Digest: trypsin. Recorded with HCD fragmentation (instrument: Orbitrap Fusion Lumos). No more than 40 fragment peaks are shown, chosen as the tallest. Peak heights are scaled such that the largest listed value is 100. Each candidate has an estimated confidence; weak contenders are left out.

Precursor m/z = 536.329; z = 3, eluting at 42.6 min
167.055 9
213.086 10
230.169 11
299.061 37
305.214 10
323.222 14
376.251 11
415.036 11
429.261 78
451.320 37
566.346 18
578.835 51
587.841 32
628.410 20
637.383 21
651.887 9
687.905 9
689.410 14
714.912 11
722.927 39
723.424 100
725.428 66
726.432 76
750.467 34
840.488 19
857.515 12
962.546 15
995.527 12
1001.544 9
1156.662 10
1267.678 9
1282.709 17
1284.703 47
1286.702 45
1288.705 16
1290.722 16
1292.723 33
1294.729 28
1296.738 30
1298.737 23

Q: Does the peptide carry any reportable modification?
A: Yes, this peptide carries a TMTpro tag on the N-terminus and a TMTpro tag on K9.

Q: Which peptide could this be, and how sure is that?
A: (tmtpro)-ALRPDLADK(tmtpro)
Match confidence: very high

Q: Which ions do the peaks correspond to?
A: 429.261 b_5++, 578.835 b_8++, 451.320 y_1, 750.467 y_4, 637.383 y_3, 628.410 b_3-NH3, 840.488 b_5-NH3, 566.346 y_2, 962.546 y_6, 323.222 b_3++, 857.515 b_5, 376.251 b_1, 1156.662 b_8, 305.214 whole tag

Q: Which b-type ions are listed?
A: b1, b3, b5 and b8.